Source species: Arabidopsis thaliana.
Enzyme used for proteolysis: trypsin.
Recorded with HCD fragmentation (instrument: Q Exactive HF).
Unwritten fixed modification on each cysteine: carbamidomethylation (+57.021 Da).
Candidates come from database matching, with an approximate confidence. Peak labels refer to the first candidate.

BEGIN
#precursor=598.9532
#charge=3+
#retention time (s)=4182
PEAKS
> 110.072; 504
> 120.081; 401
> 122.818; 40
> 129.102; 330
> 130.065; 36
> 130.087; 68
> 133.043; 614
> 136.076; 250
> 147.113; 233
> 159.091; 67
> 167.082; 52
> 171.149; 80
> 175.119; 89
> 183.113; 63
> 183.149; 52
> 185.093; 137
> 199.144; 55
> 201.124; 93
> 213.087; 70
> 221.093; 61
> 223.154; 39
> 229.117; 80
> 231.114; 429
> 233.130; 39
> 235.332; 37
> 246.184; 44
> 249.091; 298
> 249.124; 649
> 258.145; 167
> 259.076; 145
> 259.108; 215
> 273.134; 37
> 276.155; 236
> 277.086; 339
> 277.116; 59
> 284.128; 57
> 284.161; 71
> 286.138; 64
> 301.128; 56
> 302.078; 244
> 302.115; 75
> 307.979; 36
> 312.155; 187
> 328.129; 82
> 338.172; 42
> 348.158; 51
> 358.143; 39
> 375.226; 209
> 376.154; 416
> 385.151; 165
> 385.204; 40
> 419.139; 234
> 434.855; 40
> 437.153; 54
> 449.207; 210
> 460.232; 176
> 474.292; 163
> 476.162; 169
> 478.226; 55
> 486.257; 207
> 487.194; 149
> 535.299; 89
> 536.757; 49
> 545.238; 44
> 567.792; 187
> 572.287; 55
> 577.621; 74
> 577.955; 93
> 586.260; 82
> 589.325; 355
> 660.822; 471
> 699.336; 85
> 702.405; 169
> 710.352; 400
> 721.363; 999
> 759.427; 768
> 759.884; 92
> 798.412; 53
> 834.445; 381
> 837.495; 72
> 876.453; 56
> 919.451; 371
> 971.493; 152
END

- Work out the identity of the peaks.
  110.072 -> imm. H, 120.081 -> imm. F, 136.076 -> imm. Y, 175.119 -> y1, 213.087 -> b2-CH4SO, 249.091 -> a2, 259.076 -> b2-H2O, 277.086 -> b2, 286.138 -> int. VGE, 312.155 -> b3-CH4SO, 348.158 -> a3, 358.143 -> b3-H2O, 376.154 -> b3, 486.257 -> y8++, 487.194 -> int. GEYH, 535.299 -> y4, 567.792 -> y9++, 577.621 -> precursor-CH4SO+++, 577.955 -> precursor-CH4SO+++ isotope, 660.822 -> y11++, 710.352 -> y12++, 721.363 -> y6, 759.884 -> y13++, 834.445 -> y7, 971.493 -> y8

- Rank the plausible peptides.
  M[Oxidation]EVVGEYHIGEFVNR
Probability: 99%
Likely also present: EFCGLDVVEK (2+), giving 147.113 -> y1, 276.155 -> y2, 277.116 -> b2, 375.226 -> y3, 437.153 -> b3, 474.292 -> y4, 702.405 -> y6, 759.427 -> y7, 919.451 -> y8